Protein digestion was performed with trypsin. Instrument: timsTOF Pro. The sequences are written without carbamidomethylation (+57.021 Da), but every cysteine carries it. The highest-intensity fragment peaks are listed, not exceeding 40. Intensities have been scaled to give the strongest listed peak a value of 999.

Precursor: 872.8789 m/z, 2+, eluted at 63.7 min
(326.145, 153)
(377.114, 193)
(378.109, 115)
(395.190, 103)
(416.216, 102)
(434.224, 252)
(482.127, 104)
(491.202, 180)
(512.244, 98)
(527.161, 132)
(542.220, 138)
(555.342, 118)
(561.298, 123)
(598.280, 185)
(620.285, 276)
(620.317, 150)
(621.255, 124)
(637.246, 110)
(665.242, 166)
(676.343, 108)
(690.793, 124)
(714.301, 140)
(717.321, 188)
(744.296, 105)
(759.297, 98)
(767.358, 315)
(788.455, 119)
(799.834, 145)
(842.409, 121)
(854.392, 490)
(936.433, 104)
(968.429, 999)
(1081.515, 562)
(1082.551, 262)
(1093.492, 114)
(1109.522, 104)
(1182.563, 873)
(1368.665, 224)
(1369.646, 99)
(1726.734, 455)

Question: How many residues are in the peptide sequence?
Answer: The peptide is 15 residues long.

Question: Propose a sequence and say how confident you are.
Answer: CDTWTINSFADGETK
Estimated confidence: 0.99

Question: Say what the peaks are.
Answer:
434.224	y(4)
620.285	y(6)
767.358	y(7)
854.392	y(8)
968.429	y(9)
1081.515	y(10)
1182.563	y(11)
1368.665	y(12)
377.114	b(3)
416.216	y(4)-H2O

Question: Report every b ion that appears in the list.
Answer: b3.